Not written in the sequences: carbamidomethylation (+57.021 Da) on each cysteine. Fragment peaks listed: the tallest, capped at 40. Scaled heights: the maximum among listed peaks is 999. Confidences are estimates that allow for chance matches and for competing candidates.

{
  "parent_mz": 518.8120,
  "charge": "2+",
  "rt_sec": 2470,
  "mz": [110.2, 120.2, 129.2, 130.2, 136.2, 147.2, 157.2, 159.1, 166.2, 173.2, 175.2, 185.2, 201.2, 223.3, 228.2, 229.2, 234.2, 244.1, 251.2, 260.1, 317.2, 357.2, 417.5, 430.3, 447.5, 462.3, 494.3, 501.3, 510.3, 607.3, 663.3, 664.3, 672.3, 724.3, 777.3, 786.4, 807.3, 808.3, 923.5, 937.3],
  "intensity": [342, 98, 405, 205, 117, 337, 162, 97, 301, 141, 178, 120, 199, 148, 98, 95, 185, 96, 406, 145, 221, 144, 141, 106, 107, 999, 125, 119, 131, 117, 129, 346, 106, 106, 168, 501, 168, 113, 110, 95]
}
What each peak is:
147.2 → y1 +K
260.1 → y2 +L
317.2 → y3 +G
430.3 → y4 +I
672.3 → y6 +EL
786.4 → y7 +N
923.5 → y8 +H
462.3 → y8++
251.2 → b2 +IH
494.3 → b4 +NE
607.3 → b5 +L
777.3 → b7 +IG
129.2 → y1-H2O
223.3 → a2
110.2 → H immonium
Top hit: IHNELIGLK [near certain, 99%]
PTMs: none | Chemical formula: C47H81N13O13 | Explained intensity: 53% | Cleavages seen: 8 of 8 | Measured neutral mass: 1035.609 Da

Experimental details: Organism: Salmonella phage SPN3US. Conditions of this sample: material: cells; medium: M9CA medium with glucose. Cleaved with trypsin. What were the spectra measured on? Orbitrap Fusion Lumos. Expect fragment mass errors of up to 0.5 m/z.